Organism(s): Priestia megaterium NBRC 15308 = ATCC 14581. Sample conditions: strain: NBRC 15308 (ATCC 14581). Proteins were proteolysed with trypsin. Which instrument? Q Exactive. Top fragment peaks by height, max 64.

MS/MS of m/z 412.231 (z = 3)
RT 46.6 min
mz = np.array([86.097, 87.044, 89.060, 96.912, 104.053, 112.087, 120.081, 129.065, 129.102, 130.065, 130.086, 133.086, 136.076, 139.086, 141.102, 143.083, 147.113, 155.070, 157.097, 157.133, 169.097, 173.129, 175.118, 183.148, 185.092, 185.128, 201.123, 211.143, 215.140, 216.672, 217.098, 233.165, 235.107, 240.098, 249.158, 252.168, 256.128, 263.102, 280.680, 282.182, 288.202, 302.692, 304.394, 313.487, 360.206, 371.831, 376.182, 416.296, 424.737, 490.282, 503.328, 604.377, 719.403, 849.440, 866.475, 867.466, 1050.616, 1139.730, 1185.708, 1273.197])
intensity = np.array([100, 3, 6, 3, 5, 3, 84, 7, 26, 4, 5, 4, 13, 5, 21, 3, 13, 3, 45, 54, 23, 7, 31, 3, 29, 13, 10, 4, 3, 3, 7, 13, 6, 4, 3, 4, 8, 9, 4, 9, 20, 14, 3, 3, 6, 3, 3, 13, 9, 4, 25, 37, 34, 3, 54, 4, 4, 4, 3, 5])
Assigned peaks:
175.118: y1
288.202: y2
416.296: y3
503.328: y4
252.168: y4++
604.377: y5
302.692: y5++
719.403: y6
360.206: y6++
866.475: y7
490.282: y8++
185.092: b2
256.128: b3
849.440: y7-NH3
424.737: y7-H2O++
157.097: a2
141.102: PA-CO internal
157.133: AL-CO internal
169.097: PA internal
185.128: AL internal
235.107: FD-CO internal
263.102: FD internal
282.182: PAL internal
86.097: imm(L/I)
112.087: imm(R-NH3)
120.081: imm(F)
Hits:
  SPALFDTSKLR (firm)
Mods: none
Elemental formula: C55H91N15O17
Bonds covered: 9 of 10
From protein: Glutamate--tRNA ligase (gltX, A0A0B6ADX5)
Location: 312-322
Species: Priestia megaterium